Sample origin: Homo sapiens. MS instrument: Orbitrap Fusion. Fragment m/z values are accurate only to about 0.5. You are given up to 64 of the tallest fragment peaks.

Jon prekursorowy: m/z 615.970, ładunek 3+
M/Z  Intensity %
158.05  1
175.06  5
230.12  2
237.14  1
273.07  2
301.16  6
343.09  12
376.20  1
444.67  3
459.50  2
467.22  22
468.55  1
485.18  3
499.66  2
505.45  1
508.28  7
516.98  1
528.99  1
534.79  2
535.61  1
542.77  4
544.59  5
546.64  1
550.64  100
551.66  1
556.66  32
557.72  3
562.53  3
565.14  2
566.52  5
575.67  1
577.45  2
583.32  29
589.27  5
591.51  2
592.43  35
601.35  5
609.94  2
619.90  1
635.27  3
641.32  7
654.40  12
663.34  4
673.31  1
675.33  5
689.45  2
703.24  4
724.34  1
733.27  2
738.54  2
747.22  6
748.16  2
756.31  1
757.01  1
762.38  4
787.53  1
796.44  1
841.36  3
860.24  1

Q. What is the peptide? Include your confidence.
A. (tmt)-APS(ph)PAPRPVPGS(ph)PAR (99%)

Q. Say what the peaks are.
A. 175.06 is y1, 343.09 is y3, 641.32 is y12^2, 301.16 is b1, 733.27 is b5, 762.38 is y8-98, 508.28 is y10-98^2, 467.22 is b3-98, 635.27 is b5-98, 444.67 is b7-98^2, 703.24 is b12-98^2

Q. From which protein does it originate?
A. Rootletin (CROCC, Q5TZA2), residues 1449 to 1463.

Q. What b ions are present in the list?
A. b1 and b5.